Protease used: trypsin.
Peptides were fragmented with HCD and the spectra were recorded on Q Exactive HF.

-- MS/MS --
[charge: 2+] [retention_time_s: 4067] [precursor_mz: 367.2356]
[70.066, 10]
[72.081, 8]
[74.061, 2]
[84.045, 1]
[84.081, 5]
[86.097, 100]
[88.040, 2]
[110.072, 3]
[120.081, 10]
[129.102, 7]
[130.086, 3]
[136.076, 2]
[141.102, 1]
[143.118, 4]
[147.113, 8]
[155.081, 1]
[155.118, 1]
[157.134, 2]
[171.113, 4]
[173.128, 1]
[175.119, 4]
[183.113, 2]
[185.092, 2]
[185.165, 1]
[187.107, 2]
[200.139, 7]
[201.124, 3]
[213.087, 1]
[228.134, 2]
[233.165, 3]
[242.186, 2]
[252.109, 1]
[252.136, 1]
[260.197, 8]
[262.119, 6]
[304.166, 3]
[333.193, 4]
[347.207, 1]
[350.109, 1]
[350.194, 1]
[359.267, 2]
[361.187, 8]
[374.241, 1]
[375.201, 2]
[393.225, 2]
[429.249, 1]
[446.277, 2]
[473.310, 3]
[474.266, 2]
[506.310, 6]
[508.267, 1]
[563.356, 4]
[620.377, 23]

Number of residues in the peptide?
The peptide is 7 residues long.

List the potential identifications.
LGGFVLK
Conf.: 98%
Runners-up: none found

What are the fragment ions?
72.081: immonium V; 84.081: immonium K-NH3; 86.097: immonium L/I; 120.081: immonium F; 129.102: y(1)-H2O; 130.086: y(1)-NH3; 143.118: a(2); 147.113: y(1); 171.113: b(2); 200.139: a(3); 228.134: b(3); 242.186: y(2)-H2O; 260.197: y(2); 262.119: internal GGF; 304.166: internal GFV; 347.207: a(4); 359.267: y(3); 361.187: internal GGFV; 375.201: b(4); 563.356: y(5); 620.377: y(6)

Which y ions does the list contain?
y1, y2, y3, y5 and y6.

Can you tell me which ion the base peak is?
m/z 86.097 is identified as immonium L/I, representing the immonium ion of leucine or isoleucine.